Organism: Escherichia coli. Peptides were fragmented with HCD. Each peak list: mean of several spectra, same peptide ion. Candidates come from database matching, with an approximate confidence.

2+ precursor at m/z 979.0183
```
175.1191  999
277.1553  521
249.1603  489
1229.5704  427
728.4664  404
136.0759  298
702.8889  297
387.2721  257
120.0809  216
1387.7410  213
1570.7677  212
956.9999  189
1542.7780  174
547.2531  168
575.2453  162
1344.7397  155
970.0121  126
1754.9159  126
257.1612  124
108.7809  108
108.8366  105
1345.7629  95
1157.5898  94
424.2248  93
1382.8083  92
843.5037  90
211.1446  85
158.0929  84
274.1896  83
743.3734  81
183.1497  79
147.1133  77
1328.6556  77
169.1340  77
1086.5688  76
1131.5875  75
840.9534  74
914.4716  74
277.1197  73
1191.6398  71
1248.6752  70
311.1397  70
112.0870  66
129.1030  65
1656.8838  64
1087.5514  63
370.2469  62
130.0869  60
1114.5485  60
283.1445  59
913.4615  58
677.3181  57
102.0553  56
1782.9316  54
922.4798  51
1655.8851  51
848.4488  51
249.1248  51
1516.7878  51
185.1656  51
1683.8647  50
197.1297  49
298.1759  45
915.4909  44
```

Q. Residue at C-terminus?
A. Arginine, R.

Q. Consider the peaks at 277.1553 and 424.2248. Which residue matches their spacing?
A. Peak-to-peak difference 147.0695; matches phenylalanine (F), residue mass 147.0684.

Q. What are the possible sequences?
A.
* LYFEPVTLEDVLEIVR + a sodium ion in place of a proton (+21.982 Da) (site open) (99%)

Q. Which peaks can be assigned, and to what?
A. 102.0553 is imm(E), 112.0870 is imm(R-NH3), 120.0809 is imm(F), 136.0759 is imm(Y), 158.0929 is y1-NH3+, 169.1340 is internal PV-CO, 175.1191 is y1+, 197.1297 is internal PV, 249.1248 is internal FE-CO, 249.1603 is a2+, 257.1612 is y2-NH3+, 274.1896 is y2+, 277.1197 is internal FE, 277.1553 is b2+, 283.1445 is internal YF-CO, 298.1759 is internal PVT, 311.1397 is internal YF, 370.2469 is y3-NH3+, 387.2721 is y3+, 424.2248 is b3+, 677.3181 is internal PVTLE(+21.98)D, 702.8889 is y12++, 728.4664 is y6+, 840.9534 is y14++, 843.5037 is y7+, 913.4615 is y15-H2O++, 922.4798 is y15++, 970.0121 is prec-H2O++, 1114.5485 is b9+, 1191.6398 is y10-NH3+, 1229.5704 is b10+, 1328.6556 is b11+, 1387.7410 is y12-NH3+, 1516.7878 is y13-NH3+, 1542.7780 is a13+, 1570.7677 is b13+, 1683.8647 is b14+, 1754.9159 is a15+, 1782.9316 is b15+

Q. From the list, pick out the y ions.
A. y1, y2, y3, y6, y7, y12, y14 and y15.